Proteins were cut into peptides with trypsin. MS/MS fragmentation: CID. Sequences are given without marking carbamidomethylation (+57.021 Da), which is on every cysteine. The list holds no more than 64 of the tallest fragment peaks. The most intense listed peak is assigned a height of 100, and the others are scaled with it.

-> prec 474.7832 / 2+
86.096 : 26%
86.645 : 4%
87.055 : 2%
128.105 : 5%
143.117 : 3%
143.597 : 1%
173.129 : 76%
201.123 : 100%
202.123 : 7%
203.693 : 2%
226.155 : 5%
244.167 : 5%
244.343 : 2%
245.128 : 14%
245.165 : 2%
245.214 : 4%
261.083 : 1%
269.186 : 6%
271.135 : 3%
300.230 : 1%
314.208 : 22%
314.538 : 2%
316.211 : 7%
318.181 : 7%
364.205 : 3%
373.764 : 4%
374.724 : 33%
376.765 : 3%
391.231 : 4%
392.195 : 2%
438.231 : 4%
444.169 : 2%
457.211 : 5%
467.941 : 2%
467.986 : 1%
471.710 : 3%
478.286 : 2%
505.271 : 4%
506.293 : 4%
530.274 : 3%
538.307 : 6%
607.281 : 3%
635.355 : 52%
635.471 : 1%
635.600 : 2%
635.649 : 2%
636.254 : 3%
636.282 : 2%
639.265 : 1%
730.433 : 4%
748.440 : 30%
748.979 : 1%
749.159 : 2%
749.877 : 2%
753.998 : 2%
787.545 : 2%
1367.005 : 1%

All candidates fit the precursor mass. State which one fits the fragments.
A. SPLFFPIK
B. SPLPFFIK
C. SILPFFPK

Answer: C, SILPFFPK. The b and y ions that match come to 0 for A, 0 for B and 9 for C.

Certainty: almost certain, 99%
Ion assignments:
- y2, 244.167
- y3, 391.231
- y4, 538.307
- y5, 635.355
- y5^2+, 318.181
- y6, 748.440
- y6^2+, 374.724
- b2, 201.123
- b3, 314.208
- y2-H2O, 226.155
- a2, 173.129
- int(PF), 245.128
- int(PFF), 392.195
- imm(L/I), 86.096